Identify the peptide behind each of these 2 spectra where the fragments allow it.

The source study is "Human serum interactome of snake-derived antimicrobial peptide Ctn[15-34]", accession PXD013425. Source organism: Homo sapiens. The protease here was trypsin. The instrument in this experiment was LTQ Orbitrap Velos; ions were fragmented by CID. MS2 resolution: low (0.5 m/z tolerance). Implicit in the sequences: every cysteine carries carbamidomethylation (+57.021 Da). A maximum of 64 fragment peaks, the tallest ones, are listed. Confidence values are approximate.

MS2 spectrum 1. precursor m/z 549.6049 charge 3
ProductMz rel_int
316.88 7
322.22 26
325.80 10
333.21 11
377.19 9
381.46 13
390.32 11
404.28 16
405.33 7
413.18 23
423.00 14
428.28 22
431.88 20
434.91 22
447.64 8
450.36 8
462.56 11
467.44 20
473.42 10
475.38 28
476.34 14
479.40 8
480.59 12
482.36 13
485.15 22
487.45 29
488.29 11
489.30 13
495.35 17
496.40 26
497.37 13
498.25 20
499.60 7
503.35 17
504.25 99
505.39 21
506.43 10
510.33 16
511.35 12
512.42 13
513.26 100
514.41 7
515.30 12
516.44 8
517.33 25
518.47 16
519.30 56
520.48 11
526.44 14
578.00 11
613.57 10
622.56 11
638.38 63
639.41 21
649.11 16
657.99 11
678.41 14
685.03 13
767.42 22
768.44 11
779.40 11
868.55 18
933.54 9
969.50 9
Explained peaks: {"y6": 638.38, "y5": 475.38, "y7": 767.42, "b4": 428.28, "y8^2": 434.91, "y6+i": 639.41, "b5-NH3": 498.25, "y8": 868.55, "y4": 404.28, "b6": 678.41, "b5": 515.30, "b7^2": 390.32, "y3": 333.21, "b12^2": 657.99, "b7": 779.40, "y7+i": 768.44, "b11^2": 622.56, "y9": 969.50}
Interpretation: NKANSYTTEYAASVK - 0.99

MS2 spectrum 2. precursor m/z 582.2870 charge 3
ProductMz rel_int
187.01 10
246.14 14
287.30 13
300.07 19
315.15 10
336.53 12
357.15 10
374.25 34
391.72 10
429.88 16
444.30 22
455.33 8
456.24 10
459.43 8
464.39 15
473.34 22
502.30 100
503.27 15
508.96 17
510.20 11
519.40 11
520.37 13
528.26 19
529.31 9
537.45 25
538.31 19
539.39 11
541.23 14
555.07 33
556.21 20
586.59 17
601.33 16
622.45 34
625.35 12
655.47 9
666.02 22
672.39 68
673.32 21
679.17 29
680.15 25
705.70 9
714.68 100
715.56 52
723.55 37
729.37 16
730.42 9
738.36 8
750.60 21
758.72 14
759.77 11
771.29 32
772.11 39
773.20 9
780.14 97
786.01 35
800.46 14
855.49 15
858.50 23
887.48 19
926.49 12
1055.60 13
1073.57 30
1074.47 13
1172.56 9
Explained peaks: {"y4 or b5": 502.30, "b15^2": 786.01, "y11^2 or b12^2": 622.45, "b8": 858.50, "y8^2": 444.30, "y8": 887.48, "y9^2": 508.96, "b8^2": 429.88, "b7": 729.37, "y10": 1172.56, "b7+i": 730.42}
Interpretation: (ac)-MEGAAAREARGTETPR - 0.35 / VTSTPQADSEREASPLG - 0.05